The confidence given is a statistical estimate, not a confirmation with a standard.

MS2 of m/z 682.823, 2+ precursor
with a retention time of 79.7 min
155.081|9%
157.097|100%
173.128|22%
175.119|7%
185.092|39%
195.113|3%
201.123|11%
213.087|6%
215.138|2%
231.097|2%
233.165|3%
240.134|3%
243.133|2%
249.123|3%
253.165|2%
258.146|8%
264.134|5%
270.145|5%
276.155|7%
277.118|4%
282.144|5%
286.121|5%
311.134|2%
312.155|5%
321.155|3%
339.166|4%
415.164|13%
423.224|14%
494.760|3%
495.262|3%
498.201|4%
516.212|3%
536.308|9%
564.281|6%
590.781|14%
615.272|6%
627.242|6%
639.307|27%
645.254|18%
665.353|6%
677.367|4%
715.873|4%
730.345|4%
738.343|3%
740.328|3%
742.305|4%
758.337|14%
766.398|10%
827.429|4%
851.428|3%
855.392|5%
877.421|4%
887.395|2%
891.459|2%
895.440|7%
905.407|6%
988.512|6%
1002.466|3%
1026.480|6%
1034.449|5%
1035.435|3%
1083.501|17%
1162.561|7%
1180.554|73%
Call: SPPGMETEIFEK [high]
Modified residues: none
Molecular formula: C60H93N13O21S
Calculated monoisotopic mass: 1363.6330 Da
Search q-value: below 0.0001
Peak annotations: 157.097 a2+ | 1180.554 y10+ | 185.092 b2+ | 639.307 y11++ | 645.254 internal PGMETE | 1083.501 y9+ | 590.781 y10++ | 423.224 y3+ | 415.164 internal PGME | 766.398 y6+ | 155.081 internal PG | 536.308 y4+ | 258.146 y2-H2O+ | 895.440 y7+ | 276.155 y2+ | 213.087 internal ET-H2O | 1026.480 y8+ | 665.353 y5+ | 264.134 b3-H2O+ | 286.121 internal PGM | 282.144 b3+ | 877.421 y7-H2O+ | 277.118 internal FE | 339.166 b4+ | 321.155 b4-H2O+ | 516.212 internal PGMET | 249.123 internal FE-CO | 195.113 internal PP | 231.097 internal ET | 215.138 internal EI-CO | 243.133 internal EI
Probable co-eluting peptide: SLSSPDVISQAMK, 2+, precursor 681.85. Ions: 201.123 b2+ | 564.281 y5+ | 677.367 y6+ | 891.459 y8+ | 988.512 y9+

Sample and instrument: Species in the dataset: Alteromonas macleodii and Ruegeria pomeroyi DSS-3. Sample conditions: strain: DSS-3; material: cells; medium: glucose + acetate. Cleaved with trypsin. What were the spectra measured on? Orbitrap Fusion.